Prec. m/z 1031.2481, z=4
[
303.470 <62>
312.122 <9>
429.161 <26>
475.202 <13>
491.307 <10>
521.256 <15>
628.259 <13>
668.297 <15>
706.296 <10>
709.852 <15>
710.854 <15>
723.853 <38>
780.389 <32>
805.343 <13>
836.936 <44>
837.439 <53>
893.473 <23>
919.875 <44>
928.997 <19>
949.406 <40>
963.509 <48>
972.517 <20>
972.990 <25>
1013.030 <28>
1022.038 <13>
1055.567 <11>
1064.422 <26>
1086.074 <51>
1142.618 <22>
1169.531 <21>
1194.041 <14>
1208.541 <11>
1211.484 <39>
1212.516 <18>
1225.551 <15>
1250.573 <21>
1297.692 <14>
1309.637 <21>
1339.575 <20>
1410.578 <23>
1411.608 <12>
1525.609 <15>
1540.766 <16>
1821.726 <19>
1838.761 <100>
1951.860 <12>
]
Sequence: LILGTHTSDEQNHLLIASVQLPSEDAQFDGSHYDNEK
Conf.: 99%
Modified residues: none; Share of listed intensity explained: 74%; Bonds covered: 18 of 36; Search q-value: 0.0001; Protein: Chromatin assembly factor 1 p55 subunit (Caf1-55, Q24572); Residues the ladder does not order: L1-N12, P22-E24, G30-S31, Y33-K37
Peaks accounted for:
* 668.297 = y5
* 805.343 = y6
* 949.406 = y8
* 475.202 = y8(2+)
* 1064.422 = y9
* 1211.484 = y10
* 1339.575 = y11
* 1410.578 = y12
* 1525.609 = y13
* 1838.761 = y16
* 919.875 = y16(2+)
* 1951.860 = y17
* 1225.551 = y22(2+)
* 1309.637 = b12
* 723.853 = b13(2+)
* 780.389 = b14(2+)
* 836.936 = b15(2+)
* 893.473 = b16(2+)
* 928.997 = b17(2+)
* 972.517 = b18(2+)
* 1022.038 = b19(2+)
* 1086.074 = b20(2+)
* 1142.618 = b21(2+)
* 1821.726 = y16-NH3
* 963.509 = b18-H2O(2+)
* 1013.030 = b19-H2O(2+)
* 429.161 = int. PSED
* 628.259 = int. PSEDAQ
* 837.439 = b15(2+) 13C

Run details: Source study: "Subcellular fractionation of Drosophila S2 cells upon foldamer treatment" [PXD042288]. organism=Drosophila melanogaster. The sample: material: cultured cells; medium: Schneider's Drosophila medium; time: 48 h. The digesting enzyme was trypsin. For these measurements the instrument was Q Exactive HF and fragmentation was done by HCD.